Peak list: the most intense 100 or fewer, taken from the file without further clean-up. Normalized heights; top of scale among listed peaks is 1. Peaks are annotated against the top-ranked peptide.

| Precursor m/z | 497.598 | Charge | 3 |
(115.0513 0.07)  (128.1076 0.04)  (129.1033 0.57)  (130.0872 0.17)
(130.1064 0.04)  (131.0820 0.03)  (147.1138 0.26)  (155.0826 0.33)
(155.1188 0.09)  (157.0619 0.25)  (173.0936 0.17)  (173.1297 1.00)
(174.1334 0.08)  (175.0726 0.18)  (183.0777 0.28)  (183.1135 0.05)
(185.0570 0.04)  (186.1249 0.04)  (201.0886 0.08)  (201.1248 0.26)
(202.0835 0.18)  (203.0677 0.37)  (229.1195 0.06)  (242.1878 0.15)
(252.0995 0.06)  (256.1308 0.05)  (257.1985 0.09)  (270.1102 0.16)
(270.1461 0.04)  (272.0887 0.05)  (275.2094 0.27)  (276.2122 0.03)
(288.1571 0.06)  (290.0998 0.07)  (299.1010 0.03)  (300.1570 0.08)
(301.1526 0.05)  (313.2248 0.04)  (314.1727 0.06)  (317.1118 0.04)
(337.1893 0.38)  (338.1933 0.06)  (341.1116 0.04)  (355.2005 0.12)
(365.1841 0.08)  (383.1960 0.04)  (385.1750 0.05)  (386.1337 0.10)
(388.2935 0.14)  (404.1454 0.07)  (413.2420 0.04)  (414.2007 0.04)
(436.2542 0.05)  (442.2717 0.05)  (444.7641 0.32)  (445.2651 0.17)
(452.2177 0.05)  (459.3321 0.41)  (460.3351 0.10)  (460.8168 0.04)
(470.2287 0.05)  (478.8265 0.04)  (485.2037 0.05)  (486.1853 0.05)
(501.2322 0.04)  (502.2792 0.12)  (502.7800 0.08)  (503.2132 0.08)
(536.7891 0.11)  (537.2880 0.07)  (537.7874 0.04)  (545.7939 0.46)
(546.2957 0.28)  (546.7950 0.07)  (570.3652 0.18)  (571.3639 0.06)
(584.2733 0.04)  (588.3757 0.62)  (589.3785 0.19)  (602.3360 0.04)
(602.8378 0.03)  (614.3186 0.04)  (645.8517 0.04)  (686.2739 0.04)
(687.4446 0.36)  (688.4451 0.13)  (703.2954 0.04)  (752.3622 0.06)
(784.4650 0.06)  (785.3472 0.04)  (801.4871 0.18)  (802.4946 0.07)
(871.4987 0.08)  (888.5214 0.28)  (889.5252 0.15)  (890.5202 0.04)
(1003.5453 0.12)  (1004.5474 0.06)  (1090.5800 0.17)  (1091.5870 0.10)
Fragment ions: 129.1033 -> y1-18 | 130.0872 -> y1-17 | 130.1064 -> y1-18 M+1 | 147.1138 -> y1 | 173.0936 -> a2 | 173.1297 -> internal SL-28 | 174.1334 -> internal SL-28 M+1 | 175.0726 -> internal SD-28 | 183.0777 -> b2-18 | 183.1135 -> internal SL-18 | 185.0570 -> internal SD-18 | 201.0886 -> b2 | 201.1248 -> internal SL | 202.0835 -> internal SN | 203.0677 -> internal SD | 229.1195 -> internal VE | 242.1878 -> internal LK | 257.1985 -> y2-18 | 270.1102 -> b3-18 | 270.1461 -> internal SLS-18 | 272.0887 -> internal SDS-18 | 275.2094 -> y2 | 276.2122 -> y2 M+1 | 288.1571 -> internal SLS | 290.0998 -> internal SDS | 299.1010 -> internal DSN-18 | 300.1570 -> internal VEA | 301.1526 -> internal SNV | 313.2248 -> internal ALK | 314.1727 -> internal EAL | 317.1118 -> internal DSN | 383.1960 -> b4-18 | 388.2935 -> y3 | 404.1454 -> internal SDSN | 413.2420 -> internal VEAL | 414.2007 -> internal NVEA | 436.2542 -> y8-17^2 | 442.2717 -> internal EALK | 444.7641 -> y8^2 | 445.2651 -> y8^2 M+1 | 459.3321 -> y4 | 460.3351 -> y4 M+1 | 470.2287 -> b5-18 | 502.2792 -> y9^2 | 502.7800 -> y9^2 M+1 | 536.7891 -> y10-18^2 | 537.2880 -> y10-18^2 M+1 | 537.7874 -> y10-18^2 M+2 | 545.7939 -> y10^2 | 546.2957 -> y10^2 M+1 | 546.7950 -> y10^2 M+2 | 570.3652 -> y5-18 | 571.3639 -> y5-18 M+1 | 588.3757 -> y5 | 589.3785 -> y5 M+1 | 602.3360 -> y11^2 | 602.8378 -> y11^2 M+1 | 645.8517 -> y12^2 | 687.4446 -> y6 | 688.4451 -> y6 M+1 | 784.4650 -> y7-17 | 801.4871 -> y7 | 802.4946 -> y7 M+1 | 871.4987 -> y8-17 | 888.5214 -> y8 | 889.5252 -> y8 M+1 | 1003.5453 -> y9 | 1004.5474 -> y9 M+1 | 1090.5800 -> y10 | 1091.5870 -> y10 M+1
Proposed peptides:
#1 Q[Deamidated]ASLSDSNVEALKK (prob. 0.99)
PTMs: deamidation on Q1; Molecular formula: C62H107N17O25; Matched intensity: 81%; Bonds covered: 12 of 13; Protein: Acetyl-coenzyme A thioesterase (ACOT12, Q8WYK0); Protein positions: 348-361; Organism: Homo sapiens; Measured neutral mass: 1489.772 Da; Order not fixed by the main ion series: Q1-A2

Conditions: This one is from Homo sapiens. The proteins had been digested by trypsin. Ion dissociation was performed by HCD.